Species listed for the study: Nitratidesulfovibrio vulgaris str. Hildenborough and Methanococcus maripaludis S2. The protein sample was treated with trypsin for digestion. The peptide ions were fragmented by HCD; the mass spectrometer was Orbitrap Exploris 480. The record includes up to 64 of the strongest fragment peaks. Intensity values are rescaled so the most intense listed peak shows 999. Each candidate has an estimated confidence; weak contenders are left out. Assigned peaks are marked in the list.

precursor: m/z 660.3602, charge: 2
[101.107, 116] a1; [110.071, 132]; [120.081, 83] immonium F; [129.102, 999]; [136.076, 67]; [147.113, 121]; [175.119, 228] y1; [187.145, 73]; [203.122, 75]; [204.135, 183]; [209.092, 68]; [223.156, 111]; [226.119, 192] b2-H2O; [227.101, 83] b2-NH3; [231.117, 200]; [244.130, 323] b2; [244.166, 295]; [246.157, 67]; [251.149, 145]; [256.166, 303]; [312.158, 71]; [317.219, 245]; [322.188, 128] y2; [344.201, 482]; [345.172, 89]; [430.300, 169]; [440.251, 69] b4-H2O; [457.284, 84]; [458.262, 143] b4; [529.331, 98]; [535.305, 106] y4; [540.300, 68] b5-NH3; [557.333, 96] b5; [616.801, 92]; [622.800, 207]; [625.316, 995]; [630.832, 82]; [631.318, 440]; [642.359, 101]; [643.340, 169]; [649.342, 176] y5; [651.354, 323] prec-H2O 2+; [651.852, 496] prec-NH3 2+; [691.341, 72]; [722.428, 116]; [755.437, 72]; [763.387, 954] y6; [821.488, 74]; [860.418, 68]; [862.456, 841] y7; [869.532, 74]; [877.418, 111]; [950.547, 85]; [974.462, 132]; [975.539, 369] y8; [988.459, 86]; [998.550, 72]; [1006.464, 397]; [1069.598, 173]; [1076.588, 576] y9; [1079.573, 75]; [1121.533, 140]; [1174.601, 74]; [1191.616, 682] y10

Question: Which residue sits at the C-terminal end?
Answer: Arginine, R.

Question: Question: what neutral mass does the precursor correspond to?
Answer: 1318.706 Da, which is the difference m/z − 1.00728 multiplied by 2.

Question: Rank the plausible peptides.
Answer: KDTLVNNNVFR - confident, 99%

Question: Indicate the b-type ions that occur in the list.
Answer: b2, b4 and b5.

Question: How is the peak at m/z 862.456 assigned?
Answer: The signal at m/z 862.456 corresponds to y7, namely the last 7 residues (VNNNVFR), charge 1+.

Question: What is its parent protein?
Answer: Glutamate N-acetyltransferase (argJ, P62065, Methanococcus maripaludis), residues 59 to 69.

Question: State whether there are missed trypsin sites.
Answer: 1; cleavage was missed after K1.